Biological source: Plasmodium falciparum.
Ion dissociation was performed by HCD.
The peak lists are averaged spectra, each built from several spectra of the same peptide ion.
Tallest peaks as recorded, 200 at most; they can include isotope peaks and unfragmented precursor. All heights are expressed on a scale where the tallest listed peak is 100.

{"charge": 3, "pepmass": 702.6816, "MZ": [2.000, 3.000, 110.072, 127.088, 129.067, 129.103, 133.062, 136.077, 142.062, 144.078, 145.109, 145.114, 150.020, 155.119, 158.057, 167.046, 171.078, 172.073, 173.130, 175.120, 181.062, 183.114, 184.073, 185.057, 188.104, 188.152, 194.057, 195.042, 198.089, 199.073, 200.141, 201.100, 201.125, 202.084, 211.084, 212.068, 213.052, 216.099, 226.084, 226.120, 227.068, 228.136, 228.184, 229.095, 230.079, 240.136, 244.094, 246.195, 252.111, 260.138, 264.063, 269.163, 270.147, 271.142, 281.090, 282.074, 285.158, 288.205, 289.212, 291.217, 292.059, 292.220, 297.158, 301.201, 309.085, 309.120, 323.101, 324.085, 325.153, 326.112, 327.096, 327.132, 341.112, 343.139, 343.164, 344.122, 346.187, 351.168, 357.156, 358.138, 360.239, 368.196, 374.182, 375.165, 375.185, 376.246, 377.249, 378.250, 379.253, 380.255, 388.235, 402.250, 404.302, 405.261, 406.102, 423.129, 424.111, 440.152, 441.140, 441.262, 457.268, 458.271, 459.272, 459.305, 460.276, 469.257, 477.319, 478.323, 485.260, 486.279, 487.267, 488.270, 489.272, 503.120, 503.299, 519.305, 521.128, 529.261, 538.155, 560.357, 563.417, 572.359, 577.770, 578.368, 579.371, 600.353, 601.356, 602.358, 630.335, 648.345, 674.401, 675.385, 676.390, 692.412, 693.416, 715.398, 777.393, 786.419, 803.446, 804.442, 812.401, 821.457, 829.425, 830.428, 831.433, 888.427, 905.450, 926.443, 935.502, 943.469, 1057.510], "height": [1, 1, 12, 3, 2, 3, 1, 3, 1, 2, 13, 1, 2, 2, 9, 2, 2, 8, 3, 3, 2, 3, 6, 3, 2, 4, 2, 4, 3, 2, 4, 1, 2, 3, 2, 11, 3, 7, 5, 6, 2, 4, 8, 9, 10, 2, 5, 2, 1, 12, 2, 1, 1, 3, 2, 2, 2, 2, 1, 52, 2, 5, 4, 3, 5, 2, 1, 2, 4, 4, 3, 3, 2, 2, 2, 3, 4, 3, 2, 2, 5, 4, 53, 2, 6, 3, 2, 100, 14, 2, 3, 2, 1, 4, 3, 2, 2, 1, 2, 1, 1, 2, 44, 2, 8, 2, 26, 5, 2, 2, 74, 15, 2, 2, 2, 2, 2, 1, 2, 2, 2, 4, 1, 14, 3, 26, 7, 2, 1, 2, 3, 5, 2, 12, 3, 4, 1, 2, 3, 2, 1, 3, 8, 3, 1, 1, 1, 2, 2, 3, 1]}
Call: [iTRAQ4plex]-DNILNDNNNNENTVSK[iTRAQ4plex] - almost certain, 99%
Mods: an iTRAQ 4-plex tag on the N-terminus and an iTRAQ 4-plex tag on K16
Elemental formula: C79[13C]6H140N26[15N]2O34
Intensity explained: 73%
Marked peaks: y1 at 291.217 | y2 at 378.250 | y3 at 477.319 | y4 at 578.368 | y5 at 692.412 | y6 at 821.457 | y7 at 935.502 | b1 at 260.138 | b2 at 374.182 | b3 at 487.267 | b4 at 600.353 | b6 at 829.425 | b7 at 943.469 | b8 at 1057.510 | y2-H2O at 360.239 | y3-H2O at 459.305 | y4-H2O at 560.357 | y5-H2O at 674.401 | y5-NH3 at 675.385 | y6-H2O at 803.446 | b2-NH3 at 357.156 | b3-H2O at 469.257 | b6-NH3 at 812.401 | b7-NH3 at 926.443 | a2 at 346.187 | a3 at 459.272 | a4 at 572.359 | internal TV-CO at 173.130 | internal TV-H2O at 183.114 | internal NT-CO at 188.104 | internal NT-H2O at 198.089 | internal NI-CO at 200.141 | internal NN-CO at 201.100 | internal TV at 201.125 | internal ND-CO at 202.084 | internal NT at 216.099 | internal NE-H2O at 226.084 | internal NI at 228.136 | internal NN at 229.095 | internal ND at 230.079 | internal NE at 244.094 | internal NNN at 343.139 | internal LND at 343.164 | internal NDN at 344.122 | internal NNE at 358.138 | intact tag at 145.109 | y1 13C at 292.220 | b2 13C at 375.185 | y2 13C at 379.253 | y2 13C2 at 380.255 | a3 13C at 460.276 | y3 13C at 478.323 | b3 13C at 488.270 | b3 13C2 at 489.272 | y4 13C at 579.371 | b4 13C at 601.356 | b4 13C2 at 602.358 | y5-NH3 13C at 676.390 | y5 13C at 693.416 | y6-H2O 13C at 804.442 | b6 13C at 830.428 | b6 13C2 at 831.433